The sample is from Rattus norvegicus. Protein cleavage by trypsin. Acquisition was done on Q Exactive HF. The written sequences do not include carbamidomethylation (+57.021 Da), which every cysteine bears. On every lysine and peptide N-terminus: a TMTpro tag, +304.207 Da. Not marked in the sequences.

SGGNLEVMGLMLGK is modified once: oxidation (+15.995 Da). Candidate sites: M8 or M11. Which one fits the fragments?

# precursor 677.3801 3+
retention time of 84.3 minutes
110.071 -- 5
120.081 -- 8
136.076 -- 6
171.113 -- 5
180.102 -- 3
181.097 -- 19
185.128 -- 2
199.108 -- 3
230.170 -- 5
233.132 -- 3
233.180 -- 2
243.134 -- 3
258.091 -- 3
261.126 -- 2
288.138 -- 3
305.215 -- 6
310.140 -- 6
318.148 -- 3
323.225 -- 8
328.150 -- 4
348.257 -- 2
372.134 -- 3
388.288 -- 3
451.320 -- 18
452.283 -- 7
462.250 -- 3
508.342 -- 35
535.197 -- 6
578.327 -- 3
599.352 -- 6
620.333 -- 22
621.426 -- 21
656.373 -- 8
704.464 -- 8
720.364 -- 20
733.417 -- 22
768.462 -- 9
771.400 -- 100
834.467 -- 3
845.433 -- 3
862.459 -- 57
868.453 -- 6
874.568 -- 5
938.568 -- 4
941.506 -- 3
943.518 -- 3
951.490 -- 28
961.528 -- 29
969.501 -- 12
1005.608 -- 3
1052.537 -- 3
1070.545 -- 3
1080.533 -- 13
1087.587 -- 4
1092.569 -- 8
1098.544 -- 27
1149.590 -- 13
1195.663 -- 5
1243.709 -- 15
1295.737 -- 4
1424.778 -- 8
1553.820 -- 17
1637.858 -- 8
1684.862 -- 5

The modification is on M11: SGGNLEVMGLM(ox)LGK. Judged by y4 at 768.462, b8 at 1092.569 and b9 at 1149.590, the fit is to M11 and not to M8.

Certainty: 0.99
Ions assigned: int VMG at 288.138 | intact tag at 305.215 | int GLM(ox) at 318.148 | y1 at 451.320 | y2 at 508.342 | b4 at 620.333 | y3 at 621.426 | y4-CH4SO at 704.464 | b5 at 733.417 | y4 at 768.462 | a6 at 834.467 | b6-NH3 at 845.433 | b6 at 862.459 | y6-CH4SO at 874.568 | y6 at 938.568 | b7-H2O at 943.518 | b7 at 961.528 | y7-CH4SO at 1005.608 | b8 at 1092.569 | b9 at 1149.590